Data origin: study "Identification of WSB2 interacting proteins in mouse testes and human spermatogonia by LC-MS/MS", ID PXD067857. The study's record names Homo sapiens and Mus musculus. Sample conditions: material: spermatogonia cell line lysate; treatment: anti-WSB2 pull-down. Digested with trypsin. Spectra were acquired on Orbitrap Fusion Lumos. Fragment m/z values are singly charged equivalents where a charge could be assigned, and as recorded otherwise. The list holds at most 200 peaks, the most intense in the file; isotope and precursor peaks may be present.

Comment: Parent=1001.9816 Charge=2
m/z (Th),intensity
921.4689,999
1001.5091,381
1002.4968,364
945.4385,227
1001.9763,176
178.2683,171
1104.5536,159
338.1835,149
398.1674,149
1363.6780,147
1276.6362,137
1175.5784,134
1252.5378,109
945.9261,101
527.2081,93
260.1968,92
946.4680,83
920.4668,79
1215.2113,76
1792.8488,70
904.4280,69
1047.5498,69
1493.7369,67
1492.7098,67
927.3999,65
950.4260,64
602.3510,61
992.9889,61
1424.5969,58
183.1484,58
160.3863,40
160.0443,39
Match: LPGQDESTAGTSEQNDILK
Conf.: firm
Chemical formula: C82H135N23O35 | Calculated mass: 2001.9491 Da | Share of listed intensity explained: 33% | Bonds covered: 8 of 18 | Observed mass: 2001.949 Da
Identified fragments:
260.20,y_2
602.35,y_5
1104.55,y_10
1175.58,y_11
1276.64,y_12
1363.68,y_13
1492.71,y_14
945.44,y_18++
183.15,a_2
1001.98,p++
398.17,int(PGQD)
527.21,int(PGQDE)